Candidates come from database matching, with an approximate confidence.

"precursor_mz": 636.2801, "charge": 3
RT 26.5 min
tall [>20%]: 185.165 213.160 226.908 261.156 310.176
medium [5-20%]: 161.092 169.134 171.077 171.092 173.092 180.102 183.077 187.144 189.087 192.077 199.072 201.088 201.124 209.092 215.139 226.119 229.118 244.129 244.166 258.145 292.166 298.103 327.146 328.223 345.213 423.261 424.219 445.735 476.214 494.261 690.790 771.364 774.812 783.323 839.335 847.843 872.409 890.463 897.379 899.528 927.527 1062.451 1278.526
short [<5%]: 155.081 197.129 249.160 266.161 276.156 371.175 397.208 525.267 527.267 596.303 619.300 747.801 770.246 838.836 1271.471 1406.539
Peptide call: IVEADTSEDQSNATYNK with a sodium ion in place of a proton (+21.982 Da); the site is not settled
Match probability: 90%
Protein: Sodium/potassium-transporting ATPase subunit alpha (A4LAB2); Position in protein: 402-418
Annotation: y2 at 261.156, y3 at 424.219, y4 at 525.267, y5 at 596.303, y9 at 1062.451, y11 at 1278.526, y13(2+) at 747.801, y14(2+) at 783.323, y15(2+) at 847.843, y16(2+) at 897.379, b2 at 213.160, y2-NH3 at 244.129, y14-NH3(2+) at 774.812, y15-H2O(2+) at 838.836, y15-NH3(2+) at 839.335, a2 at 185.165

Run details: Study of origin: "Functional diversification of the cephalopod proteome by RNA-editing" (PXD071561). Biological source: Doryteuthis pealeii. Multi-protease digestion; acetyl-lysine, ADP-ribosylation remnant (snake venom phosphodiesterase) and ubiquitin remnant enrichments with matching abundance runs; LC-MS/MS on an Orbitrap Exploris 480. Protein cleavage by trypsin. These are HCD spectra acquired on Orbitrap Exploris 480.